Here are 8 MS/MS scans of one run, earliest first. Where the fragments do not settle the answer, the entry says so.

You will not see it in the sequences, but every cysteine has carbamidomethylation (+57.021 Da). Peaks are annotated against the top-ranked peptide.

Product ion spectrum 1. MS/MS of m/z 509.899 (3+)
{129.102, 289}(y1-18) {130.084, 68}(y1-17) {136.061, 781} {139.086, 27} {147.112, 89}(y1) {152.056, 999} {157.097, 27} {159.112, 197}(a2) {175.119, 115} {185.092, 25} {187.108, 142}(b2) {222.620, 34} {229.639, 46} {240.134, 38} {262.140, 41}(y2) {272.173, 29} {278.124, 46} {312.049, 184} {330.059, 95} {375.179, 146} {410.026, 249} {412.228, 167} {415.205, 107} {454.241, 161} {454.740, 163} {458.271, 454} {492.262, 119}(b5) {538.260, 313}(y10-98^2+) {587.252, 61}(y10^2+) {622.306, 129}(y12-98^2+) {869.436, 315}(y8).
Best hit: VSPAHS(ph)PPENGLDK
Reliability: 90%

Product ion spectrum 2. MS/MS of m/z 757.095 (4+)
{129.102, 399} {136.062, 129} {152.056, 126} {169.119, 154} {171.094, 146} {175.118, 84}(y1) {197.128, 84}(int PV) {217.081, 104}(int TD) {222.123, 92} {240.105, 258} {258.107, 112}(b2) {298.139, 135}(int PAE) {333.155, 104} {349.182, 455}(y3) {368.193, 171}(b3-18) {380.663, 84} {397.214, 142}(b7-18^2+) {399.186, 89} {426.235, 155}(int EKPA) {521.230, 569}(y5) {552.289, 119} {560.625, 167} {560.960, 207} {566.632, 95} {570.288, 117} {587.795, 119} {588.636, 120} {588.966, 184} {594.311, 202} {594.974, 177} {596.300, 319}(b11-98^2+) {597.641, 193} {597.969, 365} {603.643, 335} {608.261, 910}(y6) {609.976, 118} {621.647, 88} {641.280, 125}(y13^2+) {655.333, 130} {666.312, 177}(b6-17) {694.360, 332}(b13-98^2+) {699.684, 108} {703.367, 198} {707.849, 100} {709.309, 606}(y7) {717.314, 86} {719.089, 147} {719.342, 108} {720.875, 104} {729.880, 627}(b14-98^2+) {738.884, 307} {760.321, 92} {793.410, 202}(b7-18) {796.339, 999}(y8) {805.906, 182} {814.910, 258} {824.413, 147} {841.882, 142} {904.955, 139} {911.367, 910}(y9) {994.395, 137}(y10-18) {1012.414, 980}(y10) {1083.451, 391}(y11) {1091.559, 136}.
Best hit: QEKPAEKPAET(ph)PVATSPTATDSTSGDSSR
Reliability: 80%
Other contenders: QEKPAEKPAETPVATS(ph)PTATDSTSGDSSR 20%
The site of the modification is ambiguous.

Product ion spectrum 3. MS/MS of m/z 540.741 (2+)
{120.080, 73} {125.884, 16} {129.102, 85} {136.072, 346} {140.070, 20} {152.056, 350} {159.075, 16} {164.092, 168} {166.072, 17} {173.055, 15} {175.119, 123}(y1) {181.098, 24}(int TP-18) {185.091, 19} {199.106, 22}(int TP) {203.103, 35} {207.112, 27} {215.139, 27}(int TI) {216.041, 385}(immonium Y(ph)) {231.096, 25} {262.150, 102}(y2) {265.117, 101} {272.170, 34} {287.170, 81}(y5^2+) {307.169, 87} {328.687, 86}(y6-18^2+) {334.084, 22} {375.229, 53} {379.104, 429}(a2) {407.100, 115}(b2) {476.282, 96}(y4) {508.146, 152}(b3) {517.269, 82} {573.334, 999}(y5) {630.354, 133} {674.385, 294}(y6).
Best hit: YY(ph)TPTISR
Reliability: 55%
Other contenders: Y(ph)YTPTISR 45%
The site of the modification is ambiguous.

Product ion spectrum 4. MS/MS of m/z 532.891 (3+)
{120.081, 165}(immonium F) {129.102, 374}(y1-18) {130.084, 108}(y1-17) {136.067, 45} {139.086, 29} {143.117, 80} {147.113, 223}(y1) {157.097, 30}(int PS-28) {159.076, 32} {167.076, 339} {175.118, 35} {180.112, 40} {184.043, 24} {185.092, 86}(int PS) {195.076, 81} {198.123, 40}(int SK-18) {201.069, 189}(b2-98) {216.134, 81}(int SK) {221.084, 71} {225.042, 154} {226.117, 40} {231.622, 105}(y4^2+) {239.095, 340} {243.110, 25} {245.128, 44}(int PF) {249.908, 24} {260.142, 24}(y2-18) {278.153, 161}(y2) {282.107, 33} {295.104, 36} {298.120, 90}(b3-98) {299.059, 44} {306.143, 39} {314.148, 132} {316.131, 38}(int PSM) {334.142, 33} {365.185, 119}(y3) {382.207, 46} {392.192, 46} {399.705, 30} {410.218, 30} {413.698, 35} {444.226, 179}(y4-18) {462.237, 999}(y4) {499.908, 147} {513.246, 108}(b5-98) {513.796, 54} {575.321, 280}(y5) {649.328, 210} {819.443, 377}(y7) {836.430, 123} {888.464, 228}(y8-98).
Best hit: MS(ph)PSKS(ph)PFLPSMK
Reliability: 95%

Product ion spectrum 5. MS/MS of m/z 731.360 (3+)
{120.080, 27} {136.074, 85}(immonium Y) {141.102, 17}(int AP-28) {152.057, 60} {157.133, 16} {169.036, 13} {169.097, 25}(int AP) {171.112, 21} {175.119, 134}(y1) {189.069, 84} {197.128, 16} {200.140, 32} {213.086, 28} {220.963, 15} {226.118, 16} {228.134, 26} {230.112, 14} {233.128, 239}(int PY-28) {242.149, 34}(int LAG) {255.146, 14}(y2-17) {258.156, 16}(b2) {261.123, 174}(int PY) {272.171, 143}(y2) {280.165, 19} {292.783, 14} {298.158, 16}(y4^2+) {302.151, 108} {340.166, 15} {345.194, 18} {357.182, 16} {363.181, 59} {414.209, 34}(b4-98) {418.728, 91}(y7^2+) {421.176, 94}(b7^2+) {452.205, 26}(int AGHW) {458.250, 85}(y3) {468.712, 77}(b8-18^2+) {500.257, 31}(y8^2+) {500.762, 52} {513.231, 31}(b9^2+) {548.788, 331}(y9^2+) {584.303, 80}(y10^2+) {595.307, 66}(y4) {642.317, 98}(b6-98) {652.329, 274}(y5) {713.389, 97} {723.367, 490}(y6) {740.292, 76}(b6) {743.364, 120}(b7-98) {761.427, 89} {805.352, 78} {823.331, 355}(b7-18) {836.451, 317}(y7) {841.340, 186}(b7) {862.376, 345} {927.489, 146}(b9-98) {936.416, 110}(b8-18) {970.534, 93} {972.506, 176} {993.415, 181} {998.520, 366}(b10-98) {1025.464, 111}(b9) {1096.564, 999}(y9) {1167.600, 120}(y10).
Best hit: RTSS(ph)LDTLAAPYLAGHWPR
Reliability: 70%
Other contenders: RTS(ph)SLDTLAAPYLAGHWPR 25%
The site of the modification is ambiguous.

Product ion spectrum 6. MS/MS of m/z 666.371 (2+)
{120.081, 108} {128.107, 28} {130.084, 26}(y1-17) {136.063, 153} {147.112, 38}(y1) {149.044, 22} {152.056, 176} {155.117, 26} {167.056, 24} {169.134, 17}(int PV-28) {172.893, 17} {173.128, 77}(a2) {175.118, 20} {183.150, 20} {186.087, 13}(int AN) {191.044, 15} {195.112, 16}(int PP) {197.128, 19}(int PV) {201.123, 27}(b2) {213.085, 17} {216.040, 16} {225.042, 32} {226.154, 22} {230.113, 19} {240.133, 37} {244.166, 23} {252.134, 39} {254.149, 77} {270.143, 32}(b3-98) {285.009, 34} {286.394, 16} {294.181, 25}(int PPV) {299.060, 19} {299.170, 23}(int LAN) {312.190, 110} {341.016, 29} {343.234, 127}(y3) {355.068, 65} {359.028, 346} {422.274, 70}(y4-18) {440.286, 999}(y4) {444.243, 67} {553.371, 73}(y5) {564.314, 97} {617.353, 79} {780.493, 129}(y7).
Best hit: VTS(ph)LANLIPPVK
Reliability: 95%

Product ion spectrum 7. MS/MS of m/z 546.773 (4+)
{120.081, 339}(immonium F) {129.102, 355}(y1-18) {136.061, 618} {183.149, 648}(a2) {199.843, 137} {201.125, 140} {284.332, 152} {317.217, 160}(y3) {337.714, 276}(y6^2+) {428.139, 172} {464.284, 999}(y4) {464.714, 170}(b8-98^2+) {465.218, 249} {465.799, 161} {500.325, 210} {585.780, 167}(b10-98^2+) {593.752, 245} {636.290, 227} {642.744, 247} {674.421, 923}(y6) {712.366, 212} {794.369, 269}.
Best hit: IPWHMGHS(ph)IEEIPIFGLK
Reliability: 90%

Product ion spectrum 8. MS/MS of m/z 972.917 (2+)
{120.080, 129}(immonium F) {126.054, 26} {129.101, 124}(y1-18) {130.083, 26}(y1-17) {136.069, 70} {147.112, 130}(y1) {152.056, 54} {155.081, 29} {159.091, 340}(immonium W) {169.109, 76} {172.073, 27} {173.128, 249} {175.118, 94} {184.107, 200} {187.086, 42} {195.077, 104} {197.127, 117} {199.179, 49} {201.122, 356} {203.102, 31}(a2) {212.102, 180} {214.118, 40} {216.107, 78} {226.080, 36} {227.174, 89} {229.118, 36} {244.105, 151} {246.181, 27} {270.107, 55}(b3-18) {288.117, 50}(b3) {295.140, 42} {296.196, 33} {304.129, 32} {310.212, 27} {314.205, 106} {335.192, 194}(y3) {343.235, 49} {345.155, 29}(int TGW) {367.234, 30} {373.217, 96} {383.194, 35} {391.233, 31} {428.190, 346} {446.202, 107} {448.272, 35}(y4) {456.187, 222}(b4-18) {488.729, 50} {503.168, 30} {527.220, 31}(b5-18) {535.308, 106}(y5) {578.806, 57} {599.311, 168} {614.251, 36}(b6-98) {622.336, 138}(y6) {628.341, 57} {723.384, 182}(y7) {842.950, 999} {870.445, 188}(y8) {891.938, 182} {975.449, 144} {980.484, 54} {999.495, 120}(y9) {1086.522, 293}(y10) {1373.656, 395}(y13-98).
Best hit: ETGWAS(ph)FSEFTSSLSTK
Reliability: 99%

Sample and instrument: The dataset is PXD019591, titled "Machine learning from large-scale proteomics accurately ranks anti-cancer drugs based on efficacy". The specimen is from Homo sapiens. Proteomic and phosphoproteomic profiling of a panel of AML, esophageal and hepatocellular carcinoma cell lines, each grown in three independent cultures, to train a machine learning model that ranks anti-cancer drugs by efficacy. Runs are basal profiles without drug treatment. Experimental condition: material: cancer cell line. Proteins were cut into peptides with trypsin. The spectra were recorded on Q Exactive Plus.